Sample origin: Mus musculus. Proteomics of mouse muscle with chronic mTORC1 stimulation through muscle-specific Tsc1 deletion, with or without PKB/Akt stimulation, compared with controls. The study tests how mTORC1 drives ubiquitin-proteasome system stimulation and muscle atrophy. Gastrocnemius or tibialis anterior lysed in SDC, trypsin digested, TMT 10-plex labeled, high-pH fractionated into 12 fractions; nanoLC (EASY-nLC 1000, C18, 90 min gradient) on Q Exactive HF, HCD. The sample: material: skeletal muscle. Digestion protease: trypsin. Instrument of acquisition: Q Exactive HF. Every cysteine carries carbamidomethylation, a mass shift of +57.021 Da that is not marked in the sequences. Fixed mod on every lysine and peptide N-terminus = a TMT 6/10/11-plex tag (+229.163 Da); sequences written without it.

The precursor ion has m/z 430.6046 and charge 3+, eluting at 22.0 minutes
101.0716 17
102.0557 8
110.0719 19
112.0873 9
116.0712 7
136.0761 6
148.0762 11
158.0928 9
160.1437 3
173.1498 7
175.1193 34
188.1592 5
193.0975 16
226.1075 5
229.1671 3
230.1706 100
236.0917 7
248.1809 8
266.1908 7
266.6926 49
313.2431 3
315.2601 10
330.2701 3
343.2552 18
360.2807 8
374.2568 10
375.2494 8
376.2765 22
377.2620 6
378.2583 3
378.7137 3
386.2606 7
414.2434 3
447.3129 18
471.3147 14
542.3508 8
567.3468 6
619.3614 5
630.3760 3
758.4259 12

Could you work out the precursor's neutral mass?
In daltons, 1288.792, from (m/z − 1.00728) × 3.

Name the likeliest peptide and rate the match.
IQATDKR
Assignment confidence: 0.95
Lower-ranked matches: none found

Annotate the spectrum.
imm Q 101.07
imm R-NH3 112.09
y1-NH3 158.09
y1 175.12
tag ion 230.17
y2^2+ 266.69
a1 315.26
b1 343.26
b2 471.31
b3 542.35
y3-NH3 630.38
b5 758.43